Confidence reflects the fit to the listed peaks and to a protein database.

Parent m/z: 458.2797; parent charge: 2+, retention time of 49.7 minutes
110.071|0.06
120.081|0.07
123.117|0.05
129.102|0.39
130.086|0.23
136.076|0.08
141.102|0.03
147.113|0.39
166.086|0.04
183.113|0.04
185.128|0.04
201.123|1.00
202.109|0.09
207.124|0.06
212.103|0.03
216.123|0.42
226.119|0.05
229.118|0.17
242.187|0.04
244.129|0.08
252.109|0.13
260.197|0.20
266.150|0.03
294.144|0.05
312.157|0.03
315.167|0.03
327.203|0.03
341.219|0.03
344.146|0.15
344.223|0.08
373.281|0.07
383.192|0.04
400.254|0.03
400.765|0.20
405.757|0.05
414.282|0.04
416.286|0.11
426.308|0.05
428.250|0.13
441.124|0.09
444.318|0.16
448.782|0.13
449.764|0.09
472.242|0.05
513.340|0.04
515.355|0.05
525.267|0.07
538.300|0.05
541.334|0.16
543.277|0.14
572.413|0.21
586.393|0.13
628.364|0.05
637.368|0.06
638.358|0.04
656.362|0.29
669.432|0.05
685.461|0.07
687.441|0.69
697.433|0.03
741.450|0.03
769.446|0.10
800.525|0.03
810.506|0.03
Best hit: DLDKALLK
ID confidence: 0.99
Alternative assignments: none found
Mods: none | Elemental formula: C41H74N10O13 | Calculated monoisotopic mass: 914.5437 Da | Precursor mass error: +1.3 ppm | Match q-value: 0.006 | Source protein: Hydroxymethylglutaryl-CoA synthase, mitochondrial (HMGCS2, P54868) | Position in protein: 351-358 | Measured neutral mass: 914.545 Da | Residues whose order the peaks leave open: none
Peak annotations:
129.10,y1-H2O
130.09,y1-NH3
147.11,y1
185.13,int AL
201.12,a2
229.12,b2
242.19,y2-H2O
244.13,int DK
260.20,y2
315.17,int DKA
344.15,b3
344.22,y6(2+)
373.28,y3
400.77,y7(2+)
426.31,y4-H2O
428.25,int LDKA
444.32,y4
449.76,precursor-NH3(2+)
472.24,b4
525.27,b5-H2O
543.28,b5
572.41,y5
628.36,a6
656.36,b6
669.43,y6-H2O
687.44,y6
741.45,a7
769.45,b7
800.53,y7

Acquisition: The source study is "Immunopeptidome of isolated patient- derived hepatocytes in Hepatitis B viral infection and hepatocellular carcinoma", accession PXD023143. Sample source (organism): Homo sapiens. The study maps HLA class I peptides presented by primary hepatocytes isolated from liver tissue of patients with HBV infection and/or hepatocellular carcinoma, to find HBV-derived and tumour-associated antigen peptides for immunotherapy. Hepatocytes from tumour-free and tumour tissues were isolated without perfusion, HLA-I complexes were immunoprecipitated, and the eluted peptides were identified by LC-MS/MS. Sample conditions: extract: HLA-I bound peptides (immunoprecipitation). The peptides went into the measurement without being digested by a protease. Acquired on Orbitrap Fusion Lumos with HCD.